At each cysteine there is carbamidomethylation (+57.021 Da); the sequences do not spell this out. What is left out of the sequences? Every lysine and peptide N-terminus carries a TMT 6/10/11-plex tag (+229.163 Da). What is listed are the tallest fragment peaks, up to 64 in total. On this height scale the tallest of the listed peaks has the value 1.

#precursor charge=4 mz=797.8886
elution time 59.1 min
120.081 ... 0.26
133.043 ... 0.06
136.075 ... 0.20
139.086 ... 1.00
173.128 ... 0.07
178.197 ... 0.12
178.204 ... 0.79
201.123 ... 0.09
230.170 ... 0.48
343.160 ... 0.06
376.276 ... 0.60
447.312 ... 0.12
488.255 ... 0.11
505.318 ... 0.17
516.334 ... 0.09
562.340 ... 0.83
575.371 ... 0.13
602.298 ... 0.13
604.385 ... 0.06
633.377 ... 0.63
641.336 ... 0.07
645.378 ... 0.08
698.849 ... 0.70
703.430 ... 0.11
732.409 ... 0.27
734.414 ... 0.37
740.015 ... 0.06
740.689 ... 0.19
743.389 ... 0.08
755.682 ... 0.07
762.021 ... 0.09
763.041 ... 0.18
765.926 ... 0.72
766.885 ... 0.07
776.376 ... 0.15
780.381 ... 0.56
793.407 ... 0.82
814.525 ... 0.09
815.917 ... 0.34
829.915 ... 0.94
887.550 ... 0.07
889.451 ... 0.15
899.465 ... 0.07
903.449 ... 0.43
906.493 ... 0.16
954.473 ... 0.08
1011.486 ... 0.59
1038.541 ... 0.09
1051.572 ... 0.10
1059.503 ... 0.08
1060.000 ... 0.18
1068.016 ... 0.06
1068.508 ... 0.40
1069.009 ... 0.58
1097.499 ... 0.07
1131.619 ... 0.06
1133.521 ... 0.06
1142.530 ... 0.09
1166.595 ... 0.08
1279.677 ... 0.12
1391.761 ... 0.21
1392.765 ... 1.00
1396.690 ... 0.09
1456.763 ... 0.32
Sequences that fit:
- EENPTVRPEDYVFTDNM(+15.99)ICAGEK 99%
Modifications: oxidation on M17
Theoretical neutral mass: 3187.5208 Da
Precursor mass error: +1.4 ppm
Backbone bonds with an ion: 16 of 22
Precursor neutral mass: 3187.525 Da
Residues the ladder does not order: E1-E2, P4-V6, R7-E9, T14-D15
Fragment assignments: y1 +K 376.276, y2 +E 505.318, y3 +G 562.340, y4 +A 633.377, y5 +C 793.407, y6 +I 906.493, b2 +EE 488.255, b3 +N 602.298, b6 +PTV 899.465, b9^2 +RPE 641.336, b10 +D 1396.690, b10^2 698.849, b11^2 +Y 780.381, b12^2 +V 829.915, b13^2 +F 903.449, b15^2 +TD 1011.486, b16^2 +N 1068.508, y5-NH3 776.376, b7-NH3 1038.541, b16-H2O^2 1059.503, b16-NH3^2 1060.000, b17-NH3^2 1133.521, TV-CO internal 173.128, TV internal 201.123, Imm-F 120.081, Imm-C(cam) 133.043, Imm-Y 136.075, cleaved tag 230.170, b16^2 13C 1069.009

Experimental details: The specimen is from Mus musculus. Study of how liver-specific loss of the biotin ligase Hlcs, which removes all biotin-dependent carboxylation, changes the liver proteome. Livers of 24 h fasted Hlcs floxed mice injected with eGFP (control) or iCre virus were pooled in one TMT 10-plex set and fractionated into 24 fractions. Sample conditions: run type: fraction series; material: liver; genotype: Hlcs floxed; time: 24 h fasted; tmt mix: eGFP-injected control and iCre-injected Hlcs liver knockout; fraction: 19. The proteins underwent trypsin digestion. Instrument and fragmentation method: Orbitrap Fusion Lumos, HCD.